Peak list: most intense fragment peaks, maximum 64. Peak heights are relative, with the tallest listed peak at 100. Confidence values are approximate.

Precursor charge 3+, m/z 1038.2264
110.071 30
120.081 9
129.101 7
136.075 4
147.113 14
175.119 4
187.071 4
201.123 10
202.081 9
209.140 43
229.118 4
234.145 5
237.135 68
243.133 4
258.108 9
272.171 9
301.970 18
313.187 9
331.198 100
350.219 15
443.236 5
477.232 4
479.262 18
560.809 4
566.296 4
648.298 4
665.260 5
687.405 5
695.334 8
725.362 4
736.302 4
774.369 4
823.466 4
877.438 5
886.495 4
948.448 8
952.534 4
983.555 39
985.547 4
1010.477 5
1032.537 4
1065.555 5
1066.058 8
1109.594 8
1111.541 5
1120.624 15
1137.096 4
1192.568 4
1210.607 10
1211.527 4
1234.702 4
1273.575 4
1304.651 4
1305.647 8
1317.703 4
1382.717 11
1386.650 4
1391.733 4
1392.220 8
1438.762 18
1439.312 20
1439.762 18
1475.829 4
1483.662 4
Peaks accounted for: {"y(1) +K": 147.113, "y(2) +S": 234.145, "y(3) +P": 331.198, "y(9)": 886.495, "y(10) +P": 983.555, "y(11) +H": 1120.624, "y(11)^2": 560.809, "y(14) +LEL": 1475.829, "y(16)^2 +GI": 823.466, "y(22)^2": 1109.594, "y(26)^2": 1317.703, "y(28)^2 +LE": 1438.762, "b(2) +HV": 237.135, "b(3) +L": 350.219, "b(4) +E": 479.262, "b(5) +S": 566.296, "b(6) +E": 695.334, "b(9) +SID": 1010.477, "b(10) +T": 1111.541, "b(11) +V": 1210.607, "b(20)^2": 1065.555, "b(27)^2": 1391.733, "y(1)-H2O": 129.101, "y(3)-H2O": 313.187, "b(8)-H2O": 877.438, "b(11)-H2O": 1192.568, "b(14)-H2O^2": 725.362, "b(27)-H2O^2": 1382.717, "a(2)": 209.140, "precursor-NH3^3": 1032.537, "int(SI)": 201.123, "int(NS)": 202.081, "int(ID)": 229.118, "int(LE)": 243.133, "imm H": 110.071, "b(20)^2 13C": 1066.058}
Plausible peptides:
#1 HVLESESIDTVGTVGILELHPGAINSIPSK - 99%
Mods: none
Precursor mass error: +3.9 ppm
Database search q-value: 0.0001
Measured neutral mass: 3111.657 Da
Order not fixed by the main ion series: H1-V2, S7-I8, G12-V14, G15-I16, L17-L19, G22-I27

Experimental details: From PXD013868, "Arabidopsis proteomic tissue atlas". Sample source (organism): Arabidopsis thaliana. Experimental condition: strain: Columbia-0; genotype: wild type. Digested with trypsin. The instrument in this experiment was Q Exactive HF; ions were fragmented by HCD.